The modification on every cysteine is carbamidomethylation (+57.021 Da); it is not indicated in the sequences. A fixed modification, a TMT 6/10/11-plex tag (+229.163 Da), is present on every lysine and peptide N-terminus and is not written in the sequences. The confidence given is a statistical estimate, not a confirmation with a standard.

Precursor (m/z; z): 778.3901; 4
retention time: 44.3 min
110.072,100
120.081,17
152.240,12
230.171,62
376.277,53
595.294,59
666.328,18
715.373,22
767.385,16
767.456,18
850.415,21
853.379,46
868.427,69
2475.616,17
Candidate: SYDATTHFETTCDDIKDIYK (confidence 90%)
Formula: C129[13C]12H215N28[15N]3O45S | Monoisotopic mass: 3109.5523 Da | Share of listed intensity explained: 82% | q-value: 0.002 | Species: Danio rerio | Precursor neutral mass: 3109.531 Da | Stretches of unproven order: S1-D3, H7-K16, D17-Y19
Ion assignments:
- y_1, 376.277
- y_4, 767.456
- b_3, 595.294
- b_4, 666.328
- b_5, 767.385
- b_6, 868.427
- b_6-H2O, 850.415
- imm(H), 110.072
- imm(F), 120.081
- whole tag, 230.171

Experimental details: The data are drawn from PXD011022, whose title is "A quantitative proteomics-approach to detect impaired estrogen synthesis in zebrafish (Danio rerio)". Organism(s): Danio rerio. Sample conditions: material: testis; time: 21 days exposure. Digestion: trypsin. Which instrument? Q Exactive.